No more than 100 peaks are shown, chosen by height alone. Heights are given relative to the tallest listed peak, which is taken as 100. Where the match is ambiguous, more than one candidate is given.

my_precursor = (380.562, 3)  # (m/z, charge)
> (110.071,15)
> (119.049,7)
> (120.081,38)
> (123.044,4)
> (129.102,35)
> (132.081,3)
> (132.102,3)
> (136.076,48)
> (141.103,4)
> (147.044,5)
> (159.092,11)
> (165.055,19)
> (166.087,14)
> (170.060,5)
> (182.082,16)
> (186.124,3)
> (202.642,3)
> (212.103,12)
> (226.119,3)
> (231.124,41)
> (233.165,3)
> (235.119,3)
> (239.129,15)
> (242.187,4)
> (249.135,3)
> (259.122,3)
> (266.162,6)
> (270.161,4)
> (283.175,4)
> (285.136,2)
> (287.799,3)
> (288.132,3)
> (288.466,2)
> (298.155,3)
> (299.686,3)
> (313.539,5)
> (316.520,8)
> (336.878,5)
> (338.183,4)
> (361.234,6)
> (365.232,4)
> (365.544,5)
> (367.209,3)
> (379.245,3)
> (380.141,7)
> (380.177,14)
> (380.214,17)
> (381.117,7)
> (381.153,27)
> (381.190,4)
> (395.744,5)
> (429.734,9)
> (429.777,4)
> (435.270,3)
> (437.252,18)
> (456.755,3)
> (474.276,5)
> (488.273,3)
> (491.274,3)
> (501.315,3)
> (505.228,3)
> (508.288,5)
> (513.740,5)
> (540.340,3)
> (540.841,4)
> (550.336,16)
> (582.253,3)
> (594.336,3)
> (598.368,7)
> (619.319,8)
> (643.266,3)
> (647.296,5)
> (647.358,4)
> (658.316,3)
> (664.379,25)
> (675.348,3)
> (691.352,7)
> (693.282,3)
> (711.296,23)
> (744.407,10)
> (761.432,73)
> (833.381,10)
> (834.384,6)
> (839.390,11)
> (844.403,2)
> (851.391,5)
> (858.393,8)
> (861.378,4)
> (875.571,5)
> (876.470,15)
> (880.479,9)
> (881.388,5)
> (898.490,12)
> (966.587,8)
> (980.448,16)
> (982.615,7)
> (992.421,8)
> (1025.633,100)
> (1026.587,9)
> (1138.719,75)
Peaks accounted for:
y1	182.082
y2	338.183
y3	437.252
y4	550.336
y5	664.379
y6	761.432
y7	898.490
y8	1026.587
b2	242.187
y5-NH3	647.358
y6-NH3	744.407
b3-H2O	361.234
imm H	110.071
imm Y	136.076
Likeliest peptide: LKHPNIVRY (confidence 0.50); alternatively IKHPNLVRY (confidence 0.50)
Observed mass: 1138.664 Da

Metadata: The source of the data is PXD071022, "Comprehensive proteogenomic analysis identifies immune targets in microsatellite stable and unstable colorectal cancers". This one is from Homo sapiens. Recorded for this sample: material: primary tumor tissue (colon); clinical group: colorectal adenocarcinoma; extract: HLA class I peptides (W6/32 immunoprecipitation). No digest: the peptides were measured without adding a protease. Recorded on Orbitrap Ascend.